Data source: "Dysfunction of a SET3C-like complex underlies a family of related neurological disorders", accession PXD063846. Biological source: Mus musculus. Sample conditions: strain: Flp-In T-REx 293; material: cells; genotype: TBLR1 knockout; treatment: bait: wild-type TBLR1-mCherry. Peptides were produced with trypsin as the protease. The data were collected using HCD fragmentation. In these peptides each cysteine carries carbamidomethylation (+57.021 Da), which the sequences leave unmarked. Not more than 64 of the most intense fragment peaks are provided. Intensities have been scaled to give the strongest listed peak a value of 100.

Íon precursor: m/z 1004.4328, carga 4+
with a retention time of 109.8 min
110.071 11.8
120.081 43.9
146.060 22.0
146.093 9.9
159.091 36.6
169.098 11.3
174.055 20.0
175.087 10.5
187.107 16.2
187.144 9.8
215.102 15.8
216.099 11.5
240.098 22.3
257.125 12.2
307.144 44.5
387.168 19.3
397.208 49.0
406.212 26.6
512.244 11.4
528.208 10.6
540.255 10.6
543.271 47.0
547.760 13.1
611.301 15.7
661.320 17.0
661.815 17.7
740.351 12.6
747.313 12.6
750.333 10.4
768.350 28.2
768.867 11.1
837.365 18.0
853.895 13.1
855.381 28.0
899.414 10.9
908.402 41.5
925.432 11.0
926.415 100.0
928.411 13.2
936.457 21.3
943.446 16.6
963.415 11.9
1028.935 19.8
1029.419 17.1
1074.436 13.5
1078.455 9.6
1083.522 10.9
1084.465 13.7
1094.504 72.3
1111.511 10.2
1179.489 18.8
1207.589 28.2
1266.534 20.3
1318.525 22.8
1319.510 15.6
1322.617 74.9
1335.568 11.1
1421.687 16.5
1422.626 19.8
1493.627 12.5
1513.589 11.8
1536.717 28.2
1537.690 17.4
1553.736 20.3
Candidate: QQFPFHSAPALDVDWQSNNTFASCSTDM(+15.99)CIHVCK (prob. 90%)
Modifications: oxidation on M28
Chemical formula: C172H252N48O56S4
Monoisotopic mass: 4013.7230 Da
Explained intensity: 71%
Protein's organism: Mus musculus
Neutral mass: 4013.702 Da
Identified fragments:
110.071,imm H
120.081,imm F
159.091,imm W
169.098,int. AP
187.107,int. DV-CO
215.102,int. DV
216.099,int. QS
240.098,b2-NH3
257.125,b2
307.144,y2
387.168,b3-NH3
397.208,int. PALD
406.212,y3
512.244,b9-NH3²⁺
540.255,int. PFHSA
543.271,y4
547.760,b10-NH3²⁺
611.301,int. PALDVD
661.320,b12-H2O²⁺
661.815,b12-NH3²⁺
768.350,b6-NH3
768.867,b14-NH3²⁺
855.381,b7-NH3
925.432,b8-H2O
926.415,b8-NH3
943.446,b8
963.415,y7
1074.436,y18²⁺
1078.455,y8
1094.504,b10-NH3
1179.489,y9
1207.589,b11-NH3
1266.534,y10
1322.617,b12-NH3
1421.687,b13-NH3
1513.589,y12
1536.717,b14-NH3
1553.736,b14